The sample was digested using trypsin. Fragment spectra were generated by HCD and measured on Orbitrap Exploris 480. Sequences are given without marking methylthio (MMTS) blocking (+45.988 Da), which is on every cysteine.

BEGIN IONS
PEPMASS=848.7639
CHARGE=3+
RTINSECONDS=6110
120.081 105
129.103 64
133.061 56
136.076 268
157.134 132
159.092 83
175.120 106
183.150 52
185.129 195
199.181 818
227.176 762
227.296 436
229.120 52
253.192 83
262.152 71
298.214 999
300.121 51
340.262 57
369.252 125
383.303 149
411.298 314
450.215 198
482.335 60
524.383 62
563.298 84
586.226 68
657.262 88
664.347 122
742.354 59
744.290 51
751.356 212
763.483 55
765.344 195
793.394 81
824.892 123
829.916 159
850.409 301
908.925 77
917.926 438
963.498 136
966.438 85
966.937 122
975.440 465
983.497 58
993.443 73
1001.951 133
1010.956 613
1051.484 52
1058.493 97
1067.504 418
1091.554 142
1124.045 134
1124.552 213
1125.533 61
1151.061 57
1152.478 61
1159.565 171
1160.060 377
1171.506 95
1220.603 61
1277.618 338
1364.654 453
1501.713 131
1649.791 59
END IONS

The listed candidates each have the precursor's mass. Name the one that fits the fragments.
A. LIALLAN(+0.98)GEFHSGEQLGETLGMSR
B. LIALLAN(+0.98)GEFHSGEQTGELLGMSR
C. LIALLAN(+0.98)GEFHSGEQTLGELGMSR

A, sequence LIALLAN(+0.98)GEFHSGEQLGETLGMSR.

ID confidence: confident, 99%
Annotated peaks: [(120.081, "imm. F"), (157.134, "IA-28 internal"), (175.120, "y1"), (185.129, "IA internal"), (199.181, "a2"), (227.176, "b2"), (262.152, "y2"), (298.214, "b3"), (369.252, "ALLA internal"), (383.303, "a4"), (411.298, "b4"), (450.215, "y4"), (524.383, "b5"), (563.298, "y5"), (664.347, "y6"), (742.354, "y14-18^2+"), (751.356, "y14^2+"), (793.394, "y7"), (824.892, "y15^2+"), (850.409, "y8"), (908.925, "y17-18^2+"), (917.926, "y17^2+"), (963.498, "y9"), (966.438, "y18-18^2+"), (966.937, "y18-18^2+ isotope"), (975.440, "y18^2+"), (1001.951, "y19-18^2+"), (1010.956, "y19^2+"), (1058.493, "y20-18^2+"), (1067.504, "y20^2+"), (1091.554, "y10"), (1124.045, "y21^2+"), (1124.552, "y21^2+ isotope"), (1159.565, "y22^2+"), (1160.060, "y22^2+ isotope"), (1220.603, "y11"), (1277.618, "y12"), (1364.654, "y13"), (1501.713, "y14")]